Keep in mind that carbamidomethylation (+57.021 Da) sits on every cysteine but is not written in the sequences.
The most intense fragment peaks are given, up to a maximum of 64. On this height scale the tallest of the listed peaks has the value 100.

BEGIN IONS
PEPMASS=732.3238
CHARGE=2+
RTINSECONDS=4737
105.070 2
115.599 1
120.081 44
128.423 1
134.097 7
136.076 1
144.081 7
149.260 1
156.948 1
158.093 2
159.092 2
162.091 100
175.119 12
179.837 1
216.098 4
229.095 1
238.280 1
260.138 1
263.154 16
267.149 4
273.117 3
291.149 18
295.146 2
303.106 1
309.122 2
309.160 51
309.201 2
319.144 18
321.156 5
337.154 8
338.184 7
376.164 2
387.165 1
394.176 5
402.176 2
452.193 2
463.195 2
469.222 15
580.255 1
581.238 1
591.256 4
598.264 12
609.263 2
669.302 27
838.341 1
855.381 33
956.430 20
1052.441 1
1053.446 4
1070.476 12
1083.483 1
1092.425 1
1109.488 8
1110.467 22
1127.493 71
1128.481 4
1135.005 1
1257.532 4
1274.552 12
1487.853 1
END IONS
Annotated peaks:
  175.12 y1
  338.18 y2
  469.22 y3
  598.26 y4
  669.30 y5
  855.38 y6
  956.43 y7
  1070.48 y8
  1127.49 y9
  1274.55 y10
  337.15 b2
  394.18 b3
  609.26 b5
  158.09 y1-NH3
  321.16 y2-NH3
  452.19 y3-NH3
  580.26 y4-H2O
  581.24 y4-NH3
  1053.45 y8-NH3
  1109.49 y9-H2O
  1110.47 y9-NH3
  1257.53 y10-NH3
  319.14 b2-H2O
  376.16 b3-H2O
  591.26 b5-H2O
  162.09 a1
  309.16 a2
  216.10 int. NT
  273.12 int. GNT
  387.17 int. WAE
  402.18 int. NTW
  120.08 immonium F
  136.08 immonium Y
  159.09 immonium W
Suggested sequence: (ac)-FFGNTWAEMYR
Confidence: 85%
Calculated mass: 1462.6340 Da; Error: -0.6 ppm; Explained intensity: 86%; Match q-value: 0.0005; Source protein: Aldo-keto reductase family 7 member A3 (AKR7A3, O95154); Protein positions: 223-233; Residues whose order the peaks leave open: none

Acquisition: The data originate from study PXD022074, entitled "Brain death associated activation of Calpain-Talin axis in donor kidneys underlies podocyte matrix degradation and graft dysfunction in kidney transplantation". This one is from Homo sapiens. Experimental condition: run type: fraction series; material: kidney cortex biopsy, pooled; fraction: gel slice 16. For digestion, trypsin was used. Tandem mass spectra were obtained on Q Exactive HF.